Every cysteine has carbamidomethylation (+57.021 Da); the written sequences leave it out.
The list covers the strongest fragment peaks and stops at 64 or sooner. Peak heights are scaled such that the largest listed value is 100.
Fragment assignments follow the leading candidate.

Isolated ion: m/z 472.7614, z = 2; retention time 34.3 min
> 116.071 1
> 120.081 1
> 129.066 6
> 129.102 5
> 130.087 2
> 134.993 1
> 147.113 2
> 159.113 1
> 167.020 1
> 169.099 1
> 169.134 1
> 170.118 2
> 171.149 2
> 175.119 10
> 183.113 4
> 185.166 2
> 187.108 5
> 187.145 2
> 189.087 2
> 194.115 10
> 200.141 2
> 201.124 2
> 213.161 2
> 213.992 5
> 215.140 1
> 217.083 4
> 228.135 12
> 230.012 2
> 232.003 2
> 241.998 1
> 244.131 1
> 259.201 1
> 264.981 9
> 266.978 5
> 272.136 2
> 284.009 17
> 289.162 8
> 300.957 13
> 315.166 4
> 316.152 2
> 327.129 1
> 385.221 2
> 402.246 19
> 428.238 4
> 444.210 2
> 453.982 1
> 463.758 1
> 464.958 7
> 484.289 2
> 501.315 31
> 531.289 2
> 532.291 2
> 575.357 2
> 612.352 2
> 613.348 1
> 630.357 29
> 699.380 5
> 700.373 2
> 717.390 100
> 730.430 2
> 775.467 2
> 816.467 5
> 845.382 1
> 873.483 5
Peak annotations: 129.066 (b2); 159.113 (int VS-CO); 169.099 (int VS-H2O); 175.119 (y1); 185.166 (int VL-CO); 187.108 (int VS); 189.087 (int SQ[+0.9840]-CO); 200.141 (a3); 213.161 (int VL); 217.083 (int SQ[+0.9840]); 228.135 (b3); 244.131 (int GVS); 272.136 (y2-NH3); 289.162 (y2); 315.166 (b4); 316.152 (int VSQ[+0.9840]); 385.221 (y3-NH3); 402.246 (y3); 428.238 (y8-H2O++); 444.210 (b5); 463.758 (precursor-H2O++); 484.289 (y4-NH3); 501.315 (y4); 630.357 (y5); 699.380 (y6-H2O); 717.390 (y6); 873.483 (y8)
First choice: AGVSQ[+0.9840]VLNR, 0.99
Bond coverage: 8 of 8 | Protein match: DNA-directed RNA polymerase II subunit RPB2 (POLR2B, P30876) | Location: 464-472 | Taxon: Homo sapiens | Precursor neutral mass: 943.508 Da

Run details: Taxonomy: Homo sapiens. Digestion protease: trypsin. Fragmentation: HCD.